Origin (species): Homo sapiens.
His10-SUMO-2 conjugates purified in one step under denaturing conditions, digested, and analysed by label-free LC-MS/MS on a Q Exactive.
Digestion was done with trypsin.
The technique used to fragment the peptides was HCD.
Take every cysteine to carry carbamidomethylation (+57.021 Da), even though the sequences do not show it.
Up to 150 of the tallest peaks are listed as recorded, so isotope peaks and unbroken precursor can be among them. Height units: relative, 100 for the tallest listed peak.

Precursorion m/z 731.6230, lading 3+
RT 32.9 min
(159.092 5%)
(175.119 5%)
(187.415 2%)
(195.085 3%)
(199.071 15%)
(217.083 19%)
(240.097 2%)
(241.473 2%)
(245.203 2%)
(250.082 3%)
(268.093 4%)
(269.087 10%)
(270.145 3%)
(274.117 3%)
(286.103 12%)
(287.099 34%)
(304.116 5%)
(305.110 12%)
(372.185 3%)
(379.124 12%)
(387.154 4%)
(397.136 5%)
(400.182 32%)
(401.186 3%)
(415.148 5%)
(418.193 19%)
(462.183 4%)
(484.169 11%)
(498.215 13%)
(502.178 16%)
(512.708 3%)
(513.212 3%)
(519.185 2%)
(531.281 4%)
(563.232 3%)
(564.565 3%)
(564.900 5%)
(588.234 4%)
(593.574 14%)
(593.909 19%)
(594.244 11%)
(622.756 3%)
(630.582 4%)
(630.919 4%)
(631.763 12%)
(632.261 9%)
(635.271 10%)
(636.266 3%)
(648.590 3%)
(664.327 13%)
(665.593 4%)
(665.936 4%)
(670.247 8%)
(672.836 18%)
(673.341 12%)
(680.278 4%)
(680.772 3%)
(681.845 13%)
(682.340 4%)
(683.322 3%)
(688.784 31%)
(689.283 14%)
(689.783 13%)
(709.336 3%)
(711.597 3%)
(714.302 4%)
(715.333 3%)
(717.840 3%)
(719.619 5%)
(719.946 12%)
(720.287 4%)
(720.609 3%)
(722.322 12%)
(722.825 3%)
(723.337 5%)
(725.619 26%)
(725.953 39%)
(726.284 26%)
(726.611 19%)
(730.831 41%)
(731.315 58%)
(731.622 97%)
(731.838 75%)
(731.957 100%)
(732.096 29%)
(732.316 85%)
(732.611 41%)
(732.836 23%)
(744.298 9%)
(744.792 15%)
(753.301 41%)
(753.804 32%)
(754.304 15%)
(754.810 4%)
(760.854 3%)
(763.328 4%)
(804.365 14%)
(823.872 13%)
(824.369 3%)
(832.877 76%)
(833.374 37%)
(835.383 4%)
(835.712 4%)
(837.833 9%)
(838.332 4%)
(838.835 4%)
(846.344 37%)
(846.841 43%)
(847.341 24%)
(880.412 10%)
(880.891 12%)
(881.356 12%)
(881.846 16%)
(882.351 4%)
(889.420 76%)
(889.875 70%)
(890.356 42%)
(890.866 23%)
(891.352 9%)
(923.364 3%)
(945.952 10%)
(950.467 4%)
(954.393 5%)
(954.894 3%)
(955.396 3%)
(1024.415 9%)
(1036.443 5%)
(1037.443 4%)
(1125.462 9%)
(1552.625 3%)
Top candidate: (pyro)-QSSESWENHTTCQHCYR [99%]
Modified residues: cyclisation to pyroglutamate on the N-terminus; Calculated mass: 2191.8436 Da; Explained intensity: 41%; Source protein: Zinc finger protein 280D (ZNF280D, Q6N043); Protein's organism: Homo sapiens; Observed mass: 2191.847 Da; Order taken from the database: Q1-S2, C15-Y16
Peak annotations: 175.119 -> y1; 498.215 -> y3; 635.271 -> y4; 763.328 -> y5; 923.364 -> y6; 462.183 -> y6^2; 1024.415 -> y7; 512.708 -> y7^2; 1125.462 -> y8; 563.232 -> y8^2; 631.763 -> y9^2; 688.784 -> y10^2; 753.301 -> y11^2; 846.344 -> y12^2; 954.393 -> y14^2; 199.071 -> b2; 286.103 -> b3; 415.148 -> b4; 502.178 -> b5; 622.756 -> y9-18^2; 680.278 -> y10-17^2; 744.298 -> y11-18^2; 744.792 -> y11-17^2; 837.833 -> y12-17^2; 881.356 -> y13-17^2; 268.093 -> b3-18; 397.136 -> b4-18; 484.169 -> b5-18; 670.247 -> b6-18; 387.154 -> a4; 725.619 -> prec-18^3; 725.953 -> prec-17^3; 731.622 -> prec^3; 217.083 -> internal SE; 274.117 -> internal SW; 304.116 -> internal SSE; 159.092 -> W immonium; 513.212 -> y7^2 13C; 632.261 -> y9^2 13C; 689.283 -> y10^2 13C; 689.783 -> y10^2 13C2; 726.284 -> prec-17^3 13C; 731.957 -> prec^3 13C; 753.804 -> y11^2 13C; 754.304 -> y11^2 13C2; 754.810 -> y11^2 13C3; 838.332 -> y12-17^2 13C; 838.835 -> y12-17^2 13C2; 846.841 -> y12^2 13C; 847.341 -> y12^2 13C2; 954.894 -> y14^2 13C; 955.396 -> y14^2 13C2